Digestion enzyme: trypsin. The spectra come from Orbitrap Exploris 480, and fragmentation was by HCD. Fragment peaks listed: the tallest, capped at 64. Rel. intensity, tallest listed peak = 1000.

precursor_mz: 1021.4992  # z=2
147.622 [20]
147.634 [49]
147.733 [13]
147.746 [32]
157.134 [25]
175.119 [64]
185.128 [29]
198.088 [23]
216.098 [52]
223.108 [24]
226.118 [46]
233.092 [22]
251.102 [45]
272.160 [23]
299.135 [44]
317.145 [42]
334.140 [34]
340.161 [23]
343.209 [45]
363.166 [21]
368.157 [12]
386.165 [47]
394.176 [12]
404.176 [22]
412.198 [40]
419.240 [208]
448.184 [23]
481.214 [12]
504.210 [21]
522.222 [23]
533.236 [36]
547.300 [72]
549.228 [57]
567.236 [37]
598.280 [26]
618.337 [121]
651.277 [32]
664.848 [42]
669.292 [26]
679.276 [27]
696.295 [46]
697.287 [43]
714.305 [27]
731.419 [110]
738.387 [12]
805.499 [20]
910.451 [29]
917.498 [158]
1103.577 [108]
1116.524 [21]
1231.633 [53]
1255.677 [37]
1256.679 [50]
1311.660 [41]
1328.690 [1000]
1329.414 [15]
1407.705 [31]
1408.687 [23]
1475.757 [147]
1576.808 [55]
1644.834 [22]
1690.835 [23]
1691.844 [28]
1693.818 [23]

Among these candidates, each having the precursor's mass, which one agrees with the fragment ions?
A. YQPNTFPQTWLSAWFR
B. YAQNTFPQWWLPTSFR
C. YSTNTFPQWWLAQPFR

C, namely YSTNTFPQWWLAQPFR. A count of matched b and y ions gives 1 for A, 2 for B and 17 for C.

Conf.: 0.99
Ion assignments: {"157.134": "LA-CO internal", "175.119": "y(1)", "185.128": "LA internal", "198.088": "TN-H2O internal", "216.098": "TN internal", "223.108": "a(2)", "226.118": "PQ internal", "233.092": "b(2)-H2O", "251.102": "b(2)", "299.135": "TNT-H2O internal", "317.145": "TNT internal", "334.140": "b(3)-H2O", "363.166": "NTF internal", "404.176": "STNT internal", "412.198": "PQW internal", "419.240": "y(3)", "448.184": "b(4)-H2O", "547.300": "y(4)", "549.228": "b(5)-H2O", "567.236": "b(5)", "598.280": "PQWW internal", "618.337": "y(5)", "664.848": "y(10)++", "696.295": "b(6)-H2O", "697.287": "b(6)-NH3", "714.305": "b(6)", "731.419": "y(6)", "738.387": "y(11)++", "917.498": "y(7)", "1103.577": "y(8)", "1231.633": "y(9)", "1311.660": "y(10)-NH3", "1328.690": "y(10)", "1475.757": "y(11)", "1576.808": "y(12)", "1690.835": "y(13)", "1691.844": "y(13) 13C"}